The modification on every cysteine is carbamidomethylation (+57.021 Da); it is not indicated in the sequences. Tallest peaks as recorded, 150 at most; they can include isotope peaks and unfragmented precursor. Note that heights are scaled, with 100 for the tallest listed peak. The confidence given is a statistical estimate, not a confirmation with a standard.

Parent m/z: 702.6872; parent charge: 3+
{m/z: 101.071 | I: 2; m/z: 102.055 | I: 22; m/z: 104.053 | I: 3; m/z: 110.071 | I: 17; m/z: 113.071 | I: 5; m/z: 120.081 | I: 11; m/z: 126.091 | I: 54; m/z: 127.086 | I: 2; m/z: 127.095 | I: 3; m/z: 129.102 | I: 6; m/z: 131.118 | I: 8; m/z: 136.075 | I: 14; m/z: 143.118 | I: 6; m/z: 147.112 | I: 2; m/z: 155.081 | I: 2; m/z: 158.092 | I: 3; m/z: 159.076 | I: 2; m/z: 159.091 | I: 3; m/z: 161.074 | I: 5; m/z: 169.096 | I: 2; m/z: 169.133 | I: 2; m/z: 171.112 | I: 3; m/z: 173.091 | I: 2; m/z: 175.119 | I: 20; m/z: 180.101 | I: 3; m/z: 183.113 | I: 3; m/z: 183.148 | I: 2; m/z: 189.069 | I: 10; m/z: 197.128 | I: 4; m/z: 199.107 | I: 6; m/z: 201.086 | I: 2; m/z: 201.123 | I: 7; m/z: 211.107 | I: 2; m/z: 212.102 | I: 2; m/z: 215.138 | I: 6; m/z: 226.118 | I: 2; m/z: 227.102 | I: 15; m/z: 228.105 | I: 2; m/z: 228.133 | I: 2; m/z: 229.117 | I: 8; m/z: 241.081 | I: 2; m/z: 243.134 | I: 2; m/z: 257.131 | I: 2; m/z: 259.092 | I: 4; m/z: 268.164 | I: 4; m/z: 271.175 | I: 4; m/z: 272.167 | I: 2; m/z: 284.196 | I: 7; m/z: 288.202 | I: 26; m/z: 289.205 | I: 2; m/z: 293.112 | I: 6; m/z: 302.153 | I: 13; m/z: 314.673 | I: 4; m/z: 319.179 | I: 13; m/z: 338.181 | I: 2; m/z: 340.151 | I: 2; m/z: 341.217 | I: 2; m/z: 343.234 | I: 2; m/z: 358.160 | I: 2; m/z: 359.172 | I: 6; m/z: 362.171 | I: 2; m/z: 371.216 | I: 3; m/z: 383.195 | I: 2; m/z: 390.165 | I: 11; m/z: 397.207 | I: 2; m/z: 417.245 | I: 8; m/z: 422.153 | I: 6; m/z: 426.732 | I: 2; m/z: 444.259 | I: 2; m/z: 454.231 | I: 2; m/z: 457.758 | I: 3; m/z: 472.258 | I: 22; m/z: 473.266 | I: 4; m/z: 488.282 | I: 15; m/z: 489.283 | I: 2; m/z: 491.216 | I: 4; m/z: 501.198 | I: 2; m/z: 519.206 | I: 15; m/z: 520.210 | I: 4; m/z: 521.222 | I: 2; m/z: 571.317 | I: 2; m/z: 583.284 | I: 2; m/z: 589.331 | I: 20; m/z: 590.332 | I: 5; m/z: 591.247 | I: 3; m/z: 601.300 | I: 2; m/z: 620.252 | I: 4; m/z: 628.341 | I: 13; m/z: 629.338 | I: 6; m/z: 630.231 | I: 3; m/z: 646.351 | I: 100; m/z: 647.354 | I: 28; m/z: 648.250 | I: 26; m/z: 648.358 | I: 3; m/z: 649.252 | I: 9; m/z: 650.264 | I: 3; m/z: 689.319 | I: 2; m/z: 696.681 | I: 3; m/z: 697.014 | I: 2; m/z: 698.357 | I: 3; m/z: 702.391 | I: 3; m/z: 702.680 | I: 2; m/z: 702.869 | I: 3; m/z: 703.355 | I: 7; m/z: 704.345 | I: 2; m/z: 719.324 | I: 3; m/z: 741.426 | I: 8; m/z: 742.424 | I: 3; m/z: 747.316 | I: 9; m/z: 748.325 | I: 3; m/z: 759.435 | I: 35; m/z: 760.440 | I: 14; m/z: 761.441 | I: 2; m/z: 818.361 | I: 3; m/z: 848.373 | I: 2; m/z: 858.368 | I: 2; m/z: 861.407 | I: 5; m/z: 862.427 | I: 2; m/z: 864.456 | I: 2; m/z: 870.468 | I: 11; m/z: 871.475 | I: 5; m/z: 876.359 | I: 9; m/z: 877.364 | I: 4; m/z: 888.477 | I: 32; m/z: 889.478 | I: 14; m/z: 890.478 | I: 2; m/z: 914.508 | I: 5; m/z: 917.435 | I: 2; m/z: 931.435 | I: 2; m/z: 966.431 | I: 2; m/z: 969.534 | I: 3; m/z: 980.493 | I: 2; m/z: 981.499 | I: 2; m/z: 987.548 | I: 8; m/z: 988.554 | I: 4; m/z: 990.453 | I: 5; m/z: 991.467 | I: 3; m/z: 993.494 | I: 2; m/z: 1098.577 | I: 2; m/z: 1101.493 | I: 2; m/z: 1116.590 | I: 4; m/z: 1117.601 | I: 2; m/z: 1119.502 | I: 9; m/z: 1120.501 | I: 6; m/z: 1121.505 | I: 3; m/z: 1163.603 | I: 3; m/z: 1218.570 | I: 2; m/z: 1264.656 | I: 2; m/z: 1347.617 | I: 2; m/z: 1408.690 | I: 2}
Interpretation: GMLK[Acetyl]PEYEEVELGTAEIR
Est. probability: 0.99
Next best: nothing close
PTMs: acetylation on K4; Monoisotopic mass: 2105.0351 Da; Explained intensity: 77%; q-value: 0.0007; Protein: Translation initiation factor IF-2 (infB, Q8CJQ8); Organism: Streptomyces coelicolor; Measured neutral mass: 2105.040 Da; Order taken from the database: G1-M2, P5-E6, Y7-E8
Ion assignments:
y(6)+ 646.351
imm K(ac)-NH3 126.091
y(7)+ 759.435
y(8)+ 888.477
y(6)+ 13C 647.354
y(2)+ 288.202
int PEYEE 648.250
imm E 102.055
b(4)+ 472.258
y(1)+ 175.119
y(5)+ 589.331
int PE 227.102
int PEYE 519.206
y(4)+ 488.282
y(8)+ 13C 889.478
y(7)+ 13C 760.440
imm Y 136.075
y(6)-H2O+ 628.341
b(3)+ 302.153
int PEY 390.165
y(8)-H2O+ 870.468
b(2)+ 189.069
b(9)+ 1119.502
int PEYEEV 747.316
int PEYEE 13C 649.252
int EV 229.117
y(3)+ 417.245
y(9)+ 987.548
y(7)-H2O+ 741.426
int LK[Acetyl] 284.196
int EV-CO 201.123
int EY 293.112
b(9)+ 13C 1120.501
int EYE 422.153
imm K(ac) 143.118
int EL-CO 215.138
int PE-CO 199.107
y(8)-H2O+ 13C 871.475
b(8)+ 990.453
y(5)+ 13C 590.332
a(2)+ 161.074
int PEYE 13C 520.210
y(2)-NH3+ 271.175
y(9)+ 13C 988.554
y(10)+ 1116.590
int EE 259.092
y(6)-H2O++ 314.673
int K[Acetyl]P 268.164
y(7)-H2O+ 13C 742.424
parent-H2O+++ 696.681
y(7)-H2O++ 371.216
int PEYEEV 13C 748.325
y(6)+ 13C2 648.358
int LG 171.112
b(6)+ 698.357
imm K(ac)-NH3 13C 127.095
y(1)-NH3+ 158.092
b(9)+ 13C2 1121.505
imm M 104.053
y(9)-H2O+ 969.534
int GT 159.076
y(2)+ 13C 289.205
b(10)+ 1218.570
y(4)+ 13C 489.283
int EL 243.134
parent-H2O+++ 13C 697.014
y(8)+ 13C2 890.478
int EEV 358.160
y(5)-H2O+ 571.317
y(12)+ 1408.690
y(10)+ 13C 1117.601
y(10)-H2O+ 1098.577
parent+++ 702.680
int EEV-H2O 340.151
int EV-H2O 211.107
int YEEV 521.222
int EE-H2O 241.081
int TA 173.091
y(7)+ 13C2 761.441
int PE 13C 228.105
b(9)-H2O+ 1101.493
int TA-H2O 155.081
int AE 201.086
b(11)+ 1347.617
int K[Acetyl]PE 397.207

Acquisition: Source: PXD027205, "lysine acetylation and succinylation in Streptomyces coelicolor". The sample analysed here came from Streptomyces coelicolor. Recorded for this sample: strain: M145; material: mycelium cells; medium: TSB with 50 mM glucose; time: log phase, 2 days. Proteolysis: trypsin. Recorded with HCD fragmentation (instrument: Q Exactive HF-X).